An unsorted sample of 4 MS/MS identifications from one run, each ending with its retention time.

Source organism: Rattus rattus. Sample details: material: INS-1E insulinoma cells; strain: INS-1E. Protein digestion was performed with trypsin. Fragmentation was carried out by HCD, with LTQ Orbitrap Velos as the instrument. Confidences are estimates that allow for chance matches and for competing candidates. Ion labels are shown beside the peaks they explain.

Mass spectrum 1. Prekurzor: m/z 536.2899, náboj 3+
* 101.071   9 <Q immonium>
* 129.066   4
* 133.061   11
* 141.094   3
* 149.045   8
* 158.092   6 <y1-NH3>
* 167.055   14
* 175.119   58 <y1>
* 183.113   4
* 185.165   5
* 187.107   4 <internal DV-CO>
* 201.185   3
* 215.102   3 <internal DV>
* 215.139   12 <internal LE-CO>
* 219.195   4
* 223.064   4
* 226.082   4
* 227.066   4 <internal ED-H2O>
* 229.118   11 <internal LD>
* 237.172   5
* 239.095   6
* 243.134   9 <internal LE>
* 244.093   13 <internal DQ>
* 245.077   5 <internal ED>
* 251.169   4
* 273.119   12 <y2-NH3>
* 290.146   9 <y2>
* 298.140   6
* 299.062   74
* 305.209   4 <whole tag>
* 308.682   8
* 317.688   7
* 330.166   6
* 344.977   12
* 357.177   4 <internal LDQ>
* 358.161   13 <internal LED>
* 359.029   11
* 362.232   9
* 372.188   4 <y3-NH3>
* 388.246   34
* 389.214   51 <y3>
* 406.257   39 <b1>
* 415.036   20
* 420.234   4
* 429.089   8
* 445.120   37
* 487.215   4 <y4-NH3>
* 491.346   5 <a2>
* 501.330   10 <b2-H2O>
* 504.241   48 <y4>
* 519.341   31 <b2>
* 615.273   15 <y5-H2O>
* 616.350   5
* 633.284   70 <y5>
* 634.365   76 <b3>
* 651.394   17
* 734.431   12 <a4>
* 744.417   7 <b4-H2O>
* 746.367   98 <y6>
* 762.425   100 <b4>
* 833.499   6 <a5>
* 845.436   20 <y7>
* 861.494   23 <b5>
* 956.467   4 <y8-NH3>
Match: (itraq8)-TLDQVLEDVDR
Est. probability: 0.99
Also possible: nothing close
RT (min): 73.6

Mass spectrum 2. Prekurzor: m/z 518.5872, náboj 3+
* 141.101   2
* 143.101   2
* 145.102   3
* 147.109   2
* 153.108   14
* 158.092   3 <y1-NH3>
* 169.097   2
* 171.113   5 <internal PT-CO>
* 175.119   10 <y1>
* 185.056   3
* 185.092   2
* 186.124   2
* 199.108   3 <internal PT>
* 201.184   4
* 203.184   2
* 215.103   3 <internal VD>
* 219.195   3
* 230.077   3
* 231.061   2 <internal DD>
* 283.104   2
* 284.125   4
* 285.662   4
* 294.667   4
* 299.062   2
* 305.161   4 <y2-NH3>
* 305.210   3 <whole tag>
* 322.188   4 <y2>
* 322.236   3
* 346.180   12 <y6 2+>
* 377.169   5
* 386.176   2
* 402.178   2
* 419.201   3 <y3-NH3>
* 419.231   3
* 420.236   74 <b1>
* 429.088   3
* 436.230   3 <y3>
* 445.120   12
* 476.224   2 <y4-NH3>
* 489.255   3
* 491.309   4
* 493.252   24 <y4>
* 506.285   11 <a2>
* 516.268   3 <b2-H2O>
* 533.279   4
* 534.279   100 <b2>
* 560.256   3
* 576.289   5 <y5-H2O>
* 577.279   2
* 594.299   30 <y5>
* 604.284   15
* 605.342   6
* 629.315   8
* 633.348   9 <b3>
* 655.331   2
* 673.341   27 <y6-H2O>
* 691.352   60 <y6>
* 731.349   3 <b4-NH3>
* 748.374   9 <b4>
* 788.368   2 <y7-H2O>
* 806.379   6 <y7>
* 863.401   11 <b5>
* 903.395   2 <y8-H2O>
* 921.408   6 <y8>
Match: (itraq8)-DNVDDPTGNFR
Est. probability: 0.99
Also possible: nothing close
RT (min): 42.8

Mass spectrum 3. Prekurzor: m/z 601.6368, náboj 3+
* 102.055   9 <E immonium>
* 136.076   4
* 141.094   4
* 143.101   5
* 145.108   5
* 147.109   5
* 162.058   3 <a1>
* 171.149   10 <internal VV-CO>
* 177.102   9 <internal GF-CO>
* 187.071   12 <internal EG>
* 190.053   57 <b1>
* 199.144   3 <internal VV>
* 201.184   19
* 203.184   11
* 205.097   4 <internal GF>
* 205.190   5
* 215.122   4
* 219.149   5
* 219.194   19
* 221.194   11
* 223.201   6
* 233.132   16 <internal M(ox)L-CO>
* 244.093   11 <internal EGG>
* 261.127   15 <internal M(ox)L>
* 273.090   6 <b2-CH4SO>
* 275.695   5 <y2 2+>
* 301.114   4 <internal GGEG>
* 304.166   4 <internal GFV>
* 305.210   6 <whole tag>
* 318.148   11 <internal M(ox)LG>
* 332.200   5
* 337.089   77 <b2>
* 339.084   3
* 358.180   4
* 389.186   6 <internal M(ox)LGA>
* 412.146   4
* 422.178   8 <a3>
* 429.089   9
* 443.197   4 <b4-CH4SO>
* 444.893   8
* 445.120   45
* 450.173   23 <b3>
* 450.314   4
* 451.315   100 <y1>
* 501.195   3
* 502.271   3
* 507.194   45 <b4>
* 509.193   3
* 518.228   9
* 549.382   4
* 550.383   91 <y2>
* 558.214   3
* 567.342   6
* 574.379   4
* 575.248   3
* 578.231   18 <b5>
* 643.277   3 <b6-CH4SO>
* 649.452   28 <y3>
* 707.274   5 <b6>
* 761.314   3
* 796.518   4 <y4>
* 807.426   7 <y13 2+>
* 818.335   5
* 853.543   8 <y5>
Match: (ac)-M(ox)M(ox)LGAEGGEGFVVK(itraq8)
Est. probability: 0.99
Also possible: nothing close
RT (min): 63.6

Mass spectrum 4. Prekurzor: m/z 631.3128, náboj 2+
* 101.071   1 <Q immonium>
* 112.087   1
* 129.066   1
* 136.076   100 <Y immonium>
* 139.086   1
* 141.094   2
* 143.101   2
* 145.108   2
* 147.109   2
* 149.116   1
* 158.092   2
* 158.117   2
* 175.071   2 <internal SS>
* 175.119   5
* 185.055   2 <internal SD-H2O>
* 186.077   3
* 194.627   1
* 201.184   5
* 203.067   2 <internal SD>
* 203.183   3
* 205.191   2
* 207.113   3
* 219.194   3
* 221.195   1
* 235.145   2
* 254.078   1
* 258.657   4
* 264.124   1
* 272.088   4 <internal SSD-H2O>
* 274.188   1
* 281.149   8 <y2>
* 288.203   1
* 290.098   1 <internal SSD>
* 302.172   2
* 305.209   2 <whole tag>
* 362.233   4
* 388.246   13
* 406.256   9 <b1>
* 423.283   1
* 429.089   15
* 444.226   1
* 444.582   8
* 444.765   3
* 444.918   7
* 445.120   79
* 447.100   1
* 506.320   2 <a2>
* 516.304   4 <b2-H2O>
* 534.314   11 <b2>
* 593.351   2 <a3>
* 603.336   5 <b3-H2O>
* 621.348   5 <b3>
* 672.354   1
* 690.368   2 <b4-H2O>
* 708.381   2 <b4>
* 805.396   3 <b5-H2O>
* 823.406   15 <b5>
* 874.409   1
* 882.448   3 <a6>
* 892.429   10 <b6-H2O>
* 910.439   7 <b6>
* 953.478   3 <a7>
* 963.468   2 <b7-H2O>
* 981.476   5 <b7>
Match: (itraq8)-TQSSDSAYV
Est. probability: 0.99
Also possible: nothing close
RT (min): 37.6